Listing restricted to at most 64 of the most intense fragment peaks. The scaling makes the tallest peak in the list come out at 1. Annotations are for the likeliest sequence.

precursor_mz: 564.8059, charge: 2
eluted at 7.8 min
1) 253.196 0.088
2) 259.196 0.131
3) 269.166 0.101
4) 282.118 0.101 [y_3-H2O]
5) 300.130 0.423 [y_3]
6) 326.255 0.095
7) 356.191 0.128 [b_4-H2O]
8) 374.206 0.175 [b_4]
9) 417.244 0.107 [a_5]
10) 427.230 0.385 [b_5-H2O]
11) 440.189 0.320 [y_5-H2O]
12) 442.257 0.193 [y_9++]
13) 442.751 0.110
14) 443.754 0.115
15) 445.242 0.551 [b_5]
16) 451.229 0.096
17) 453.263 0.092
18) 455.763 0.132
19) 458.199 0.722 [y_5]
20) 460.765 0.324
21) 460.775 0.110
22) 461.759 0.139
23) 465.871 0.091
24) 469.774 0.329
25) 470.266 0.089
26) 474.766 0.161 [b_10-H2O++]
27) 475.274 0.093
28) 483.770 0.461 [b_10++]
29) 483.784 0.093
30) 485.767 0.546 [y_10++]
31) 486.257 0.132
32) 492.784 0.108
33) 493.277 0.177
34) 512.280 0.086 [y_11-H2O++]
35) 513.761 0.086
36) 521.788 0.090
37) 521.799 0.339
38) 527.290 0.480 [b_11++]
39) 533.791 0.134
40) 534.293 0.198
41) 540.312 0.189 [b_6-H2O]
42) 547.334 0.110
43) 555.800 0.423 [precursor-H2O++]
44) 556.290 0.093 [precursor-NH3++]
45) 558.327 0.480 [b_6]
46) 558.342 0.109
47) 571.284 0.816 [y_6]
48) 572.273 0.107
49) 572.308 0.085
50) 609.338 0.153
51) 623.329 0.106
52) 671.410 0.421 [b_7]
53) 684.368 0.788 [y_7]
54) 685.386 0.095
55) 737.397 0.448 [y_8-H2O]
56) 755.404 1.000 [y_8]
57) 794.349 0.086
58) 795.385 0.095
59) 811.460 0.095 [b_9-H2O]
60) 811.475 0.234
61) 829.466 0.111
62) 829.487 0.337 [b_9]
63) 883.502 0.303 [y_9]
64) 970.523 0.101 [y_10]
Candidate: SASKAILGTHSG
Est. probability: 99%
Modified residues: none | Calculated monoisotopic mass: 1127.5935 Da | Share of listed intensity explained: 68% | Bonds covered: 9 of 11 | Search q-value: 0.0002 | Species: Mus musculus

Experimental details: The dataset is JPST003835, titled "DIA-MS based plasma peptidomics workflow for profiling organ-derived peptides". The sample is from Mus musculus. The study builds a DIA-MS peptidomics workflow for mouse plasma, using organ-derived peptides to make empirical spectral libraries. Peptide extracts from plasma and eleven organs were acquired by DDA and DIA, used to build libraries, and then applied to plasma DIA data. There was no protease digestion in this experiment. Instrument for these spectra: timsTOF HT.